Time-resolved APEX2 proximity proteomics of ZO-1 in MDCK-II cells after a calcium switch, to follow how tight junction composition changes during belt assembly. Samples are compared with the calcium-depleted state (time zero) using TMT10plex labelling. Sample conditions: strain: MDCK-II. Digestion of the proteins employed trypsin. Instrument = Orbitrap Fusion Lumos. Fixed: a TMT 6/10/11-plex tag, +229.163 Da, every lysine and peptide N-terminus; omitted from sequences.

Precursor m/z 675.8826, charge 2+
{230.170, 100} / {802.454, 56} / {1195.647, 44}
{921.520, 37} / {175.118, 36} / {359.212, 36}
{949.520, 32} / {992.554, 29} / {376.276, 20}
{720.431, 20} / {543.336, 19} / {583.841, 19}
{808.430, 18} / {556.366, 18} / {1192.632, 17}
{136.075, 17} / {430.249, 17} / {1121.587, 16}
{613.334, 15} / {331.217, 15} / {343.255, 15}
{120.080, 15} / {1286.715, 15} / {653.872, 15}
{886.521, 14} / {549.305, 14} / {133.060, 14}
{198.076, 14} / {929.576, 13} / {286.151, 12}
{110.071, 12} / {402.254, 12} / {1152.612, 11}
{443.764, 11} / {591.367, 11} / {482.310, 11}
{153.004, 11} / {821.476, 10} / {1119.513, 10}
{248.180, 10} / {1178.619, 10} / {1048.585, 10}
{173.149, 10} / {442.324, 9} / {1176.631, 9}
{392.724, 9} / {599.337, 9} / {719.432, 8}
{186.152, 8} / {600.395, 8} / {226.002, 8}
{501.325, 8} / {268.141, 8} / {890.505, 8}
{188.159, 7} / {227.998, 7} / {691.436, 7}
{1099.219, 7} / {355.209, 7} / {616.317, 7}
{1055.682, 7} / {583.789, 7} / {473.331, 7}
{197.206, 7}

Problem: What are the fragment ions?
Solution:
- y1 +R, 175.118
- y4 +FVQ, 549.305
- y7 +TTG, 808.430
- y8 +L, 921.520
- y9 +A, 992.554
- b1 +E, 359.212
- b2 +A, 430.249
- b3 +L, 543.336
- b6 +TTG, 802.454
- b7 +F, 949.520
- b8 +V, 1048.585
- b9 +Q, 1176.631
- y2-NH3, 286.151
- a1, 331.217
- Imm-F, 120.080
- tag ion, 230.170

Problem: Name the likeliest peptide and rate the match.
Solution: EALTTGFVQR
ID confidence: 99%

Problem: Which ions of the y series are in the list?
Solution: y1, y4, y7, y8 and y9.

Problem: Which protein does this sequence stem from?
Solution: SH2 domain containing 3A (SH2D3A, A0A8C0NZ74), residues 533 to 542.

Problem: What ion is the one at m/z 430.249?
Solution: The signal at m/z 430.249 corresponds to b2, namely the first 2 residues (EA), charge 1+.